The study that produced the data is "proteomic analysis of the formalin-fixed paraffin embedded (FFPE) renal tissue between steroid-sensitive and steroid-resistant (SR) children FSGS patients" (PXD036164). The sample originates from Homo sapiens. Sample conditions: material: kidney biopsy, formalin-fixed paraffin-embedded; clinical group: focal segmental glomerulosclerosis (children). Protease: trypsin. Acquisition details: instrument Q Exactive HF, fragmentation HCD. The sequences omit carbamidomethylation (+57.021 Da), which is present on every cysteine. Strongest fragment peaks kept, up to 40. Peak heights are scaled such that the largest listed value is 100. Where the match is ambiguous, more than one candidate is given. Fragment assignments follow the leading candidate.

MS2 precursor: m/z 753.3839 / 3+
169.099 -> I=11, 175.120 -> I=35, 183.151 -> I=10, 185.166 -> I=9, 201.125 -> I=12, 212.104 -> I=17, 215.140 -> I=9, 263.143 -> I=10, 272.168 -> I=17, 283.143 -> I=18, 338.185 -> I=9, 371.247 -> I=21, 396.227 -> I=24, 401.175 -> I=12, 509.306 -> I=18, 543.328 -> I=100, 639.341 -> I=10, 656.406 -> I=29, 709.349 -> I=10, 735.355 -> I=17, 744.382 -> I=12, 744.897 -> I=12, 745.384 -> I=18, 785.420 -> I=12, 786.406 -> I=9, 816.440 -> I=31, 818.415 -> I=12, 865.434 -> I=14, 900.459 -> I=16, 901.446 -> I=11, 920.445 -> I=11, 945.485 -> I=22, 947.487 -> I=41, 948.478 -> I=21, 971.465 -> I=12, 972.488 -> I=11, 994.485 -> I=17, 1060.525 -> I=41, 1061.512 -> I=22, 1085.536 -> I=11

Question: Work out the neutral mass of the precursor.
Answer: By the relation M = (m/z − 1.00728) × 3, M is 2257.130 Da.

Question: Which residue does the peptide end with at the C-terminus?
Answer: Residue: arginine (R).

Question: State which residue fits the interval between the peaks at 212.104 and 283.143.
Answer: Gap: 71.039 | Match: alanine (A) | Residue mass: 71.037

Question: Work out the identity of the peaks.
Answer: y1 +R = 175.120, y5 = 543.328, y5^2 = 272.168, y6 +I = 656.406, y7 +C = 816.440, y8 +E = 945.485, y9 +D = 1060.525, b2 +NP = 212.104, b3 +A = 283.143, b4 +I = 396.227, b5 +I = 509.306, b7 +FE = 785.420, b8 +D = 900.459, b10 +AN = 1085.536, b6-17 = 639.341, internal PA = 169.099, internal TV = 201.125

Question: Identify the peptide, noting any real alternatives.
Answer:
#1 NPAIIFEDANLDECIPATVR (high, 99%)

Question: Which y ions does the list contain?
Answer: y1, y5, y6, y7, y8 and y9.

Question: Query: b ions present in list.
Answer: b2, b3, b4, b5, b7, b8 and b10.

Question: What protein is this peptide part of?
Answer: 2-aminomuconic semialdehyde dehydrogenase (ALDH8A1, Q9H2A2), residues 258 to 277.

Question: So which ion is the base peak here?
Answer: The signal at m/z 543.328 is annotated y5: the last 5 residues (PATVR), charge 1+.